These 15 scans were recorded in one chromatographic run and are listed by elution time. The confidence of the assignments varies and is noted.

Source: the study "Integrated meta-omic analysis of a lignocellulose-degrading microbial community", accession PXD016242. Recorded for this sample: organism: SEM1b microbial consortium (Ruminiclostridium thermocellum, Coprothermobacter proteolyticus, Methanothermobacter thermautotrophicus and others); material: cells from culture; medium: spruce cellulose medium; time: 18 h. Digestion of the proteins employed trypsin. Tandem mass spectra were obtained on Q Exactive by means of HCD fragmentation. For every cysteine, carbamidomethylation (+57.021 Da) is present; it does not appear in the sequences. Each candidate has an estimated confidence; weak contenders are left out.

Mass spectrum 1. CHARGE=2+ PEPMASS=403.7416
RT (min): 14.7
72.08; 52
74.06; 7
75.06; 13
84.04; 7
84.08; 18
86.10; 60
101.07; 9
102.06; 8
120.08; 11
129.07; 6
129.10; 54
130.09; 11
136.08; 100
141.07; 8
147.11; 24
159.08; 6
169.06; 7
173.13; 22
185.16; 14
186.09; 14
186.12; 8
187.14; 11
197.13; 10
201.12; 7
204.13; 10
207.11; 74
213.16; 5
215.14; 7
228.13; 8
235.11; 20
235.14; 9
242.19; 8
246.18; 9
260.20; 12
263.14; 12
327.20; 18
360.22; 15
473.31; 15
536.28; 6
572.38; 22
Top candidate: AYVLNVK (90%)
Chemical formula: C38H63N9O10 | Theoretical neutral mass: 805.4698 Da | Precursor mass error: -1.4 ppm | From protein: Transcription termination/antitermination protein NusA (nusA, L7VMW8)
Fragment annotation: y1 = 147.11; y2 = 246.18; y3 = 360.22; y4 = 473.31; y5 = 572.38; b2 = 235.11; y1-H2O = 129.10; y1-NH3 = 130.09; a2 = 207.11; int(VL-CO) = 185.16; int(VL) = 213.16; int(LN) = 228.13; int(YV-CO) = 235.14; int(YV) = 263.14; int(VLN) = 327.20; imm. V = 72.08; imm. K-NH3 = 84.08; imm. L/I = 86.10; imm. Y = 136.08

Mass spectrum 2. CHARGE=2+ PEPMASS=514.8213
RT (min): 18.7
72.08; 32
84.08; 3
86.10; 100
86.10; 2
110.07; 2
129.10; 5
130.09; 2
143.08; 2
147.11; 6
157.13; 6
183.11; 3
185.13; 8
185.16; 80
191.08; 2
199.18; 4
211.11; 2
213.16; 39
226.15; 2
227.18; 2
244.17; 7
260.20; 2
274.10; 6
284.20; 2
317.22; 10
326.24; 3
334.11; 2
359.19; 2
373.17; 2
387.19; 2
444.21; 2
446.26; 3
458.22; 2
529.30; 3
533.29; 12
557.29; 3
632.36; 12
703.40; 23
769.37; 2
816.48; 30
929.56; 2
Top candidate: VIIVTENIK (80%) or other (20%)
Fragment annotation: y1 = 147.11; y2 = 260.20; y6 = 703.40; y7 = 816.48; y8 = 929.56; b2 = 213.16; b3 = 326.24; y1-H2O = 129.10; y1-NH3 = 130.09; a2 = 185.16; int(II-CO) = 199.18; int(II) = 227.18; int(VTEN) = 444.21; int(TENI) = 458.22; imm. V = 72.08; imm. K-NH3 = 84.08; imm. L/I = 86.10

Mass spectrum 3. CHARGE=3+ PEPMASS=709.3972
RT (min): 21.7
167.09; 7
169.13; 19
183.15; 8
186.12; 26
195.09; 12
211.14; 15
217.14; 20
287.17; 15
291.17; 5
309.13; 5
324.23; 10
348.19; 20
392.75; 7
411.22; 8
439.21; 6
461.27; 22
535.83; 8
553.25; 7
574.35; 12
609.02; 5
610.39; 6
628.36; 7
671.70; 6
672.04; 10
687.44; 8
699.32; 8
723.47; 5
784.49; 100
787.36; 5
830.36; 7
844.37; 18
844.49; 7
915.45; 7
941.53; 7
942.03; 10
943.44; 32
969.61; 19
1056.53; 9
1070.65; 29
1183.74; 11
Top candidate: unassigned

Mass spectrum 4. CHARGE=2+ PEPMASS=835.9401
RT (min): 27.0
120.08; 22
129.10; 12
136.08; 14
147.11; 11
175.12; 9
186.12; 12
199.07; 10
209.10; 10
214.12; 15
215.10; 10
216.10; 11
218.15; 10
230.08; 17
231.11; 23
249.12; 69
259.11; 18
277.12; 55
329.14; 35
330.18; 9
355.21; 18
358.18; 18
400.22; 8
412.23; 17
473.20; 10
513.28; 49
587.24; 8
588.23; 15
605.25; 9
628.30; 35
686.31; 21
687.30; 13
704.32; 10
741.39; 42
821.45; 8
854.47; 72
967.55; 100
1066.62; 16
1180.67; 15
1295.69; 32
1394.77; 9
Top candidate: unidentified

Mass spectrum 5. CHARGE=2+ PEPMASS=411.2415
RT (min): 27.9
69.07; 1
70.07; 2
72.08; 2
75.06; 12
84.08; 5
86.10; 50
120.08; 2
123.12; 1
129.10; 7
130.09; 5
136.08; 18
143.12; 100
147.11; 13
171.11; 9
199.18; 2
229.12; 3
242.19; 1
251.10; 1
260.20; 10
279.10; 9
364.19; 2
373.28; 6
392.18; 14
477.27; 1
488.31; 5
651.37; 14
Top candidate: no peptide assigned

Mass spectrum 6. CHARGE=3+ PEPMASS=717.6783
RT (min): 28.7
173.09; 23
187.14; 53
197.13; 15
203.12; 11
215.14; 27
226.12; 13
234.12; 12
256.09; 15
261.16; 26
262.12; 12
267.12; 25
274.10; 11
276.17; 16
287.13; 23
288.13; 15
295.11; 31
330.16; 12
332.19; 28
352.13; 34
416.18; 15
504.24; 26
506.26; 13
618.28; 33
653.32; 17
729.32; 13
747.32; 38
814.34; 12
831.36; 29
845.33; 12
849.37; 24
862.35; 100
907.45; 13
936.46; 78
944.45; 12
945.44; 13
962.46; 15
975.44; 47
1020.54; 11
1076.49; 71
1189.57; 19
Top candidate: no reliable match

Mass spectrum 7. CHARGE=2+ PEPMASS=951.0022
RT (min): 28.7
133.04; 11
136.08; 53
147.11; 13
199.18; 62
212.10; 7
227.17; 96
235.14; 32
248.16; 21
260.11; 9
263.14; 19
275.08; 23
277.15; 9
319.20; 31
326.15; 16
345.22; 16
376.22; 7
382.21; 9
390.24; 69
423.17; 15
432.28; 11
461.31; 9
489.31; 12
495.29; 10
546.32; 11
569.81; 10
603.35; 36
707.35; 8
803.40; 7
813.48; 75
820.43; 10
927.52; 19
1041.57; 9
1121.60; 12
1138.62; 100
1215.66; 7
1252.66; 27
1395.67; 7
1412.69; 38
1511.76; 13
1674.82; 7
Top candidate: unidentified

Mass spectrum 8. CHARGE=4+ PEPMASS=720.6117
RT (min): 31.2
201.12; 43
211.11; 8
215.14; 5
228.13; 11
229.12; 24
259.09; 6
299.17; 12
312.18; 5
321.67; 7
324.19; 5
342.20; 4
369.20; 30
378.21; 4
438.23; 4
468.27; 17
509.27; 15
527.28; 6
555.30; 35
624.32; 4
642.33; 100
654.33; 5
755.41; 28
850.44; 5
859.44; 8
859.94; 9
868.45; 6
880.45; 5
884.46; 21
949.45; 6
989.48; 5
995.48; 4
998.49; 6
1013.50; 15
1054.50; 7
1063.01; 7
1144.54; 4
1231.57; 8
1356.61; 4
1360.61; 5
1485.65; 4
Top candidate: no reliable match

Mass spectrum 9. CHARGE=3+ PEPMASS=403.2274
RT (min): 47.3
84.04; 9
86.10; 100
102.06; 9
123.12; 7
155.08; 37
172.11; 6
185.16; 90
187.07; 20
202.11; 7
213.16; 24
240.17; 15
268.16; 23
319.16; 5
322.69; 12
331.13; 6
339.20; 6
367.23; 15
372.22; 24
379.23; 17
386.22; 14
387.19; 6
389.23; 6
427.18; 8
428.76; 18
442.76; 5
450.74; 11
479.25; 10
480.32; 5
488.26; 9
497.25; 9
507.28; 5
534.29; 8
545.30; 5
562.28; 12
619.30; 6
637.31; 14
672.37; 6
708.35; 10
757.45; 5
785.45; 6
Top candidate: unknown

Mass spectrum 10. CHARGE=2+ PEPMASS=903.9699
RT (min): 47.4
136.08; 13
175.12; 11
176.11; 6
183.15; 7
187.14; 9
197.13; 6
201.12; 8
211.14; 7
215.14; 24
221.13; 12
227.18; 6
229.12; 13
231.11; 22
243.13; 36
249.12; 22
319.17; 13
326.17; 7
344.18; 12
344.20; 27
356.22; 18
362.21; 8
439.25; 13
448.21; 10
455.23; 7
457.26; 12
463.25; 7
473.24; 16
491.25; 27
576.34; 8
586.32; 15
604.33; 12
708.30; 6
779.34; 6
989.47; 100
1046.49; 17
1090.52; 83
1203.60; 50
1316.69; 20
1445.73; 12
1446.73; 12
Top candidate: none found

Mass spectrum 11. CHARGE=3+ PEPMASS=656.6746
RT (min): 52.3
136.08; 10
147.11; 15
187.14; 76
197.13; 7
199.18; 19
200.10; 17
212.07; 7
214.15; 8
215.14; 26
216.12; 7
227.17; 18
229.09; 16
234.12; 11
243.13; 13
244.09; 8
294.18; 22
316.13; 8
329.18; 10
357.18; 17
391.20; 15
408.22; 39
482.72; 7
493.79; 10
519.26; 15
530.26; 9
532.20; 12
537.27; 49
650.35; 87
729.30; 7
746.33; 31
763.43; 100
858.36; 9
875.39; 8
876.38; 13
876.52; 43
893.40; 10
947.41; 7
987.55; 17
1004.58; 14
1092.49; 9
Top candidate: no peptide assigned

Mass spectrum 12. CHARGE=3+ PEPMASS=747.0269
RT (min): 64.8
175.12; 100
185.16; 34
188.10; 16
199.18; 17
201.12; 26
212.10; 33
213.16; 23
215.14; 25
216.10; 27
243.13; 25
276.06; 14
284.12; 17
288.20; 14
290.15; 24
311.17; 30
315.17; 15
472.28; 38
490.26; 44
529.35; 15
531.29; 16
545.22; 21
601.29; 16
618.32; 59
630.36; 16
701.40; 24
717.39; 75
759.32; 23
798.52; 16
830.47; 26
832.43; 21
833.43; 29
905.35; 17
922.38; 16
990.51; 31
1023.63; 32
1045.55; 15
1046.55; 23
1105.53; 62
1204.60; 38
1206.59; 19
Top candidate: no peptide assigned

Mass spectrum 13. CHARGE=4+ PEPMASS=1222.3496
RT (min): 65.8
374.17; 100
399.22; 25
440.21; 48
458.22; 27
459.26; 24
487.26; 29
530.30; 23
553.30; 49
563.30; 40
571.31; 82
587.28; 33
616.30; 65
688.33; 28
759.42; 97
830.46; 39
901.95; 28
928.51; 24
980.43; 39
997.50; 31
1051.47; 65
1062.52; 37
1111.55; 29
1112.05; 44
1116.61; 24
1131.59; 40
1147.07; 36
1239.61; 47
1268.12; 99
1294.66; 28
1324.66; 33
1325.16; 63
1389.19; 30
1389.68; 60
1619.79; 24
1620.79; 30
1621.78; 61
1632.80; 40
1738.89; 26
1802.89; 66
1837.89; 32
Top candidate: no reliable match

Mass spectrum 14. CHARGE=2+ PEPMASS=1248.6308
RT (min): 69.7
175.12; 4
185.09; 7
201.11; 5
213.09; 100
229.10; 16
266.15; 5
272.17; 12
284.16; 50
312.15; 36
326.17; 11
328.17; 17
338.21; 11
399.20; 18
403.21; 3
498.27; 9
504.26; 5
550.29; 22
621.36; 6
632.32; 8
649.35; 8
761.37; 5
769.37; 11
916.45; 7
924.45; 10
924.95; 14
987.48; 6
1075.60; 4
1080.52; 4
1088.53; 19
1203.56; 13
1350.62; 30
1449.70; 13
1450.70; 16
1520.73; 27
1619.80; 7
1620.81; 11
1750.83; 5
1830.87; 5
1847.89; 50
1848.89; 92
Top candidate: [Gln->pyro-Glu]-QILPDVPMVAVFDTAFHQTMPR (99%)
Chemical formula: C114H174N28O31S2 | Theoretical neutral mass: 2495.2341 Da | Precursor mass error: +5.2 ppm | From protein: Acetate kinase (ackA, O52594)
Fragment annotation: y1 = 175.12; y2 = 272.17; y3 = 403.21; y4 = 504.26; y5 = 632.32; y6 = 769.37; y7 = 916.45; y8 = 987.48; y9 = 1088.53; y10 = 1203.56; y11 = 1350.62; y12 = 1449.70; y13 = 1520.73; y14 = 1619.80; y15 = 1750.83; y16 = 1847.89; y16++ = 924.45; b3 = 338.21; b5 = 550.29; b6 = 649.35; y16-NH3 = 1830.87; a6 = 621.36; int(PDV) = 312.15; int(LPD) = 326.17; int(VPM) = 328.17; int(PMVA) = 399.20; int(PMVAV) = 498.27; y16++ iso1 = 924.95; y12 iso1 = 1450.70; y14 iso1 = 1620.81; y16 iso1 = 1848.89

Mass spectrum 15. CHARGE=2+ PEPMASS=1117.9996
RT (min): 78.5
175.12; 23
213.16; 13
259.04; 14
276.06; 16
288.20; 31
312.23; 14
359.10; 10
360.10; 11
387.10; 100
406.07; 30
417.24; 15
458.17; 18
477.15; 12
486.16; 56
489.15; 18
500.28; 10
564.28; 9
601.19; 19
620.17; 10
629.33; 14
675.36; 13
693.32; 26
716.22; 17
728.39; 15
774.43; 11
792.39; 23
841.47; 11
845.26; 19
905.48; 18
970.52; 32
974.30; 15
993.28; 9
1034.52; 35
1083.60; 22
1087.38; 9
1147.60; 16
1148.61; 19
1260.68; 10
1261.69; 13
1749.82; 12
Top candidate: no peptide assigned